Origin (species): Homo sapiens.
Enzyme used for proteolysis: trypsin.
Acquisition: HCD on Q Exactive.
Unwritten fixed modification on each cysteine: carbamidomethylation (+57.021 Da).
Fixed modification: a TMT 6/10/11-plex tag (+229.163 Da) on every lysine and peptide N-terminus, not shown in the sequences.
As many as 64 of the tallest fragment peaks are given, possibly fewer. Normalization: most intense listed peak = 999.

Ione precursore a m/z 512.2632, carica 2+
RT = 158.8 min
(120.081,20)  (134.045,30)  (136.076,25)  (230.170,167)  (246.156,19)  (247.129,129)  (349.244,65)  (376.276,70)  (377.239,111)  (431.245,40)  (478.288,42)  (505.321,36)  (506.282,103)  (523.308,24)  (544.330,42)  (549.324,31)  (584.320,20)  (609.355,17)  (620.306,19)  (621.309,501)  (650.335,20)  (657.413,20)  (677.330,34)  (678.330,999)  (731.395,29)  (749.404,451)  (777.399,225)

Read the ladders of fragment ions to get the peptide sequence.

With m/z 512.2632 and charge 2+, the precursor has a neutral mass of 1022.512 Da.

Stepping through the b ions from the N-terminus, beginning from a proton (1.007):
b1 377.239: +376.232 = F with the terminal +229.16
b2 506.282: +129.043 = E
b3 621.309: +115.027 = D
b4 678.330: +57.021 = G
b5 777.399: +99.069 = V
Gap from the last b ion to MH+ - H2O: 228.11 = a gap that may be D + L/I, or E + V, or M + P (this step gives no order)

What the steps support is FEDGV[gap 228.11]; they leave the rest open.

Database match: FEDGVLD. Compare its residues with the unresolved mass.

LD accounts for the 228.11 gap (calc. 228.111).
Calculated mass 1022.512 Da; observed 1022.512 Da.

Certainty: secure, 99%
Ions assigned: 120.081 -> immonium F, 134.045 -> y1, 230.170 -> whole tag, 247.129 -> y2, 349.244 -> a1, 377.239 -> b1, 478.288 -> a2, 506.282 -> b2, 621.309 -> b3, 650.335 -> a4, 678.330 -> b4, 749.404 -> a5, 777.399 -> b5